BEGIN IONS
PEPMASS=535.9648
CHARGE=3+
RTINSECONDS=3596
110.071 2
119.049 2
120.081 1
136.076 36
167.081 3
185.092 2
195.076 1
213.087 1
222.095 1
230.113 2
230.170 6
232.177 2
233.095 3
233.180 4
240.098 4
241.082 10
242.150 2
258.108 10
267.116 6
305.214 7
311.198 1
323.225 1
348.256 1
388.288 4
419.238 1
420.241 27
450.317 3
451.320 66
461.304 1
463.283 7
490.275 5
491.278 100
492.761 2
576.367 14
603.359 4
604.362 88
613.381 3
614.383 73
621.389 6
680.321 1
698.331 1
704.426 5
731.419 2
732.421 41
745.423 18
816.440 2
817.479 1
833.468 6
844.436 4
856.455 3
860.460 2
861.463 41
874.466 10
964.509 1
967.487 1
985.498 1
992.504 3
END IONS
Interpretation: (tmtpro)-DALQEMYK(tmtpro)
Confidence: 99%
Modified residues: a TMTpro tag on the N-terminus and a TMTpro tag on K8
Chemical formula: C59[13C]14H118N12[15N]4O21S
Calculated monoisotopic mass: 1604.8729 Da
Intensity explained: 87%
Protein: 1-acylglycerol-3-phosphate O-acyltransferase 3 (Predicted), isoform CRA_b (Agpat3, A6JK33)
Location: 282-289
Observed mass: 1604.873 Da
Residues the ladder does not order: none
Peaks accounted for:
- b2, 491.278
- b3, 604.362
- y2, 614.383
- y1, 451.320
- b5, 861.463
- b4, 732.421
- Imm-Y, 136.076
- b1, 420.241
- y3, 745.423
- a3, 576.367
- y4, 874.466
- QE internal, 258.108
- a2, 463.283
- intact tag, 305.214
- a5, 833.468
- a4, 704.426
- b5-NH3, 844.436
- QE-H2O internal, 240.098
- b6, 992.504
- y4-H2O, 856.455
- QE-CO internal, 230.113
- LQ internal, 242.150
- y5-H2O²⁺, 492.761
- a6, 964.509
- y5-NH3, 985.498

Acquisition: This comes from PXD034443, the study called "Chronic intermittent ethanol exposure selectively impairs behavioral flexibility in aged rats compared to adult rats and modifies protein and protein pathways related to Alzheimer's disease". Sampled organism(s): Rattus norvegicus. The protease here was trypsin. The experiment used Q Exactive HF as its mass spectrometer.